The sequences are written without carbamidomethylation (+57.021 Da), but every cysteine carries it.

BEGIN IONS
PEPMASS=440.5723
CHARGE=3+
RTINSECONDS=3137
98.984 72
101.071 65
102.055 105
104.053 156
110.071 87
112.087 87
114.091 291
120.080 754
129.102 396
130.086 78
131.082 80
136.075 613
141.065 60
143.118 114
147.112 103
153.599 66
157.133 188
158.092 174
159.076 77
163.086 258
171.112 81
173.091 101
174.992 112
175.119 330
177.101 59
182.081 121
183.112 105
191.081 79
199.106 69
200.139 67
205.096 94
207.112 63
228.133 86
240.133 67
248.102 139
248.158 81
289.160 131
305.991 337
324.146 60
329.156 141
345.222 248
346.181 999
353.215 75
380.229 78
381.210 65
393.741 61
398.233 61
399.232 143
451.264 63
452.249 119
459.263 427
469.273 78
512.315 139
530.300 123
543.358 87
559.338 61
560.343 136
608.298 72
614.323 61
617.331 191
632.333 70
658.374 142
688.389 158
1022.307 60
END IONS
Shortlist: {"QVGLAYASAIGGGR": 0.99}
Precursor mass error: -3.2 ppm
Observed mass: 1318.695 Da
Marked peaks: 101.071 is a1 | 112.087 is Imm-R-NH3 | 136.075 is Imm-Y | 158.092 is y1-NH3 | 175.119 is y1 | 200.139 is a2 | 228.133 is b2 | 289.160 is y3 | 329.156 is y4-NH3 | 346.181 is y4 | 380.229 is b4-H2O | 381.210 is b4-NH3 | 398.233 is b4 | 451.264 is b5-H2O | 452.249 is b5-NH3 | 459.263 is y5 | 469.273 is b5 | 530.300 is y6 | 614.323 is b6-H2O | 617.331 is y7 | 632.333 is b6
Probable second peptide in the scan: IRELMAEEKDVVGLR (4+), giving 345.222 is y3 | 399.232 is b3 | 512.315 is b4 | 543.358 is y5

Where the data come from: The sample was obtained from Nitrospira moscoviensis. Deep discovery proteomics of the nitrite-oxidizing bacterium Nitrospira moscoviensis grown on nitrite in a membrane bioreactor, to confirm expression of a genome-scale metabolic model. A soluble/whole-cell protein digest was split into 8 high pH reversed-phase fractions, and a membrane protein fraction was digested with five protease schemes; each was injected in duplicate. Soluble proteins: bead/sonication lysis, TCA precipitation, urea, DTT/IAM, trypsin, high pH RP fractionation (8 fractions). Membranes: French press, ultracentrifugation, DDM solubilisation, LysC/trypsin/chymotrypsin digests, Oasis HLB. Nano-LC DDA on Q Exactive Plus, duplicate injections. Sample conditions: run type: fraction series; strain: M-1; genome: NZ_CP011801.1; material: cells; medium: NOB mineral salts medium with nitrite; setting: membrane bioreactor, steady state; extract: soluble protein fraction, high pH reversed-phase fractionated; fraction: high pH fraction 4. Proteins were cut into peptides with trypsin.